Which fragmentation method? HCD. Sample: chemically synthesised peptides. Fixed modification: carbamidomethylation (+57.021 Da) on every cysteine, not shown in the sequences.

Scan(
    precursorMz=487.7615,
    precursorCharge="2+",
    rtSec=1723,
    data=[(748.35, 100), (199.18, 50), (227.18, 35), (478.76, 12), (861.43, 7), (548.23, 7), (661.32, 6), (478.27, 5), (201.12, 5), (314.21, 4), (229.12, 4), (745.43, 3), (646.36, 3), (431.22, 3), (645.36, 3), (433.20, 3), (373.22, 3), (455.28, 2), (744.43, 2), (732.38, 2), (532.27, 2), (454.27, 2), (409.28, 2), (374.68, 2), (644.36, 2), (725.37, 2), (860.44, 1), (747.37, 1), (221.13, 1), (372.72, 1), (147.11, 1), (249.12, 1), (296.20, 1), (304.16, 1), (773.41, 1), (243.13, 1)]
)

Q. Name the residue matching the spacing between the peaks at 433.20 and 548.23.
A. The two peaks differ by 115.03; this matches aspartate (D), residue mass 115.03.

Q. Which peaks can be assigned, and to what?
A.
199.18,a2
201.12,internal IS
227.18,b2
229.12,internal LD
296.20,b3-H2O
304.16,y2
314.21,b3
374.68,y6^2
409.28,b4-H2O
431.22,y7^2
433.20,y3
478.76,precursor-H2O^2
548.23,y4
661.32,y5
748.35,y6
861.43,y7

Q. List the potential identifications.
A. IISLDEER
Conf.: almost certain, 99%